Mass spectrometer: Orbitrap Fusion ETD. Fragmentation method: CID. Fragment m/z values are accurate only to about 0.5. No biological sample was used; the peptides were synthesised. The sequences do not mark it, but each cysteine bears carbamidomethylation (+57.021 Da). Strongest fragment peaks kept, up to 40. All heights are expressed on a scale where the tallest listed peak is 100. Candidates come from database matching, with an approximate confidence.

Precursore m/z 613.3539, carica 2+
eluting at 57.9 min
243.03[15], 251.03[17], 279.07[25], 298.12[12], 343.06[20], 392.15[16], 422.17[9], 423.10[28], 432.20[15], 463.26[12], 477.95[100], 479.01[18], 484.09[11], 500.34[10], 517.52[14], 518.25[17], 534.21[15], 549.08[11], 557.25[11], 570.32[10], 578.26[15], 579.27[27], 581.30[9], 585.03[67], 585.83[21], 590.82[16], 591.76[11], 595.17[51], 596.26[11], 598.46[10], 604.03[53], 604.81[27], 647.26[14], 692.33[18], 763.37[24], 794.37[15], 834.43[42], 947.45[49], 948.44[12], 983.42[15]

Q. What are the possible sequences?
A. MFIAALFTIAK
Reliability: 0.99

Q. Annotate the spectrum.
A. 251.03 = a2 | 279.07 = b2 | 392.15 = b3 | 432.20 = y4 | 463.26 = b4 | 534.21 = b5 | 579.27 = y5 | 604.03 = parent-H2O^2 | 647.26 = b6 | 692.33 = y6 | 763.37 = y7 | 794.37 = b7 | 834.43 = y8 | 947.45 = y9 | 948.44 = y9 iso1

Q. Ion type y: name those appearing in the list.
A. y4, y5, y6, y7, y8 and y9.

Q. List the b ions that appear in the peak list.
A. b2, b3, b4, b5, b6 and b7.